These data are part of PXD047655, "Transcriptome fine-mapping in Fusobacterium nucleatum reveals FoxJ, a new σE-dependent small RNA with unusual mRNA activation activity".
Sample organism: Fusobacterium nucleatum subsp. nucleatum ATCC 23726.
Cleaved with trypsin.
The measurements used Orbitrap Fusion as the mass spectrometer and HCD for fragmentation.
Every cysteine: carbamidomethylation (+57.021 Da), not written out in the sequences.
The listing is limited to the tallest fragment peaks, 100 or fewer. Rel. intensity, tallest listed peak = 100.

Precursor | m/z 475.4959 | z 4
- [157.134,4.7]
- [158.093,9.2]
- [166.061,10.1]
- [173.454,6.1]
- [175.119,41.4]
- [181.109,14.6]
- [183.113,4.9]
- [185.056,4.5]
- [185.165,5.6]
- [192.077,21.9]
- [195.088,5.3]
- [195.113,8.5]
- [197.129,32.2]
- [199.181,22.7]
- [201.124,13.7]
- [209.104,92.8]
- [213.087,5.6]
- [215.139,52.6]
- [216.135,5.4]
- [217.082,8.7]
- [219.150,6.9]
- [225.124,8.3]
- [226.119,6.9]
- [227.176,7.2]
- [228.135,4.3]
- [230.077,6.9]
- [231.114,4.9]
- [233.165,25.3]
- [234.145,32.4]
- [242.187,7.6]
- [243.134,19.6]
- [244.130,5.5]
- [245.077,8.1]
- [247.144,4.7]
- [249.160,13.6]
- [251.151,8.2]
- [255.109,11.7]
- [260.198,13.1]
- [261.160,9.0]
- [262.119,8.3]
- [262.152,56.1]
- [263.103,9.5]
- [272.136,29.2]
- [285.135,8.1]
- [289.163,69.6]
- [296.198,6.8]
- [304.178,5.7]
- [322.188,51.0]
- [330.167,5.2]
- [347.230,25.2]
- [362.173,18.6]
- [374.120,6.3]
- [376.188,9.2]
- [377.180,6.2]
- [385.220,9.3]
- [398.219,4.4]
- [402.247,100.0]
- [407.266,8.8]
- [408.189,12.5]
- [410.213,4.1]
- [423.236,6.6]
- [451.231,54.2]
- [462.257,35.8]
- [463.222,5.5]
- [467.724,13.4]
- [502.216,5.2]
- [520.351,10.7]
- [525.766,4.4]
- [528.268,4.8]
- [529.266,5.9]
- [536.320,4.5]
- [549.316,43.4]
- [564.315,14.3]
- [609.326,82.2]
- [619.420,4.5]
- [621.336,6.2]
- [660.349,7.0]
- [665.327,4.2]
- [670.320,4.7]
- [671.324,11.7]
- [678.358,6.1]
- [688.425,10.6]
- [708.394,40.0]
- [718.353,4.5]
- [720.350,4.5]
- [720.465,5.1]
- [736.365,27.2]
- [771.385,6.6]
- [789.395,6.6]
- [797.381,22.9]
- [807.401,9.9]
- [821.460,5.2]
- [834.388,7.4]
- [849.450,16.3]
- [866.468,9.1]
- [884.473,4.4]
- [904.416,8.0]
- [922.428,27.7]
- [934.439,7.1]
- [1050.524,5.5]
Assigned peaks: 175.119 (y1+) | 289.163 (y2+) | 402.247 (y3+) | 549.316 (y4+) | 678.358 (y5+) | 807.401 (y6+) | 922.428 (y7+) | 1050.524 (y8+) | 525.766 (y8++) | 789.395 (y13++) | 209.104 (b2+) | 322.188 (b3+) | 451.231 (b4+) | 226.119 (b4++) | 564.315 (b5+) | 621.336 (b6+) | 736.365 (b7+) | 849.450 (b8+) | 158.093 (y1-NH3+) | 272.136 (y2-NH3+) | 385.220 (y3-NH3+) | 660.349 (y5-H2O+) | 904.416 (y7-H2O+) | 304.178 (b3-H2O+) | 718.353 (b7-H2O+) | 181.109 (a2+) | 423.236 (a4+) | 536.320 (a5+) | 216.135 (KD-CO internal) | 217.082 (DE-CO internal) | 228.135 (LN internal) | 233.165 (FL-CO internal) | 242.187 (LK internal) | 244.130 (KD internal) | 245.077 (DE internal) | 251.151 (HL internal) | 261.160 (FL internal) | 374.120 (DEE internal) | 502.216 (KDEE internal)
Matches:
- AHLELGDLKDEEFLNR (99%)
Formula: C83H131N23O28 | Monoisotopic mass: 1897.9534 Da | Precursor mass error: +0.6 ppm | Share of listed intensity explained: 49% | Bonds covered: 14 of 15 | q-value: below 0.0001 | Protein match: UDP-glucose 4-epimerase (galE, D5RCY1) | Stretches of unproven order: A1-H2
Likely interfering peptide: ELVFDLSK [z=2] - 234.145 (y2+) | 243.134 (b2+) | 347.230 (y3+) | 462.257 (y4+) | 609.326 (y5+) | 708.394 (y6+)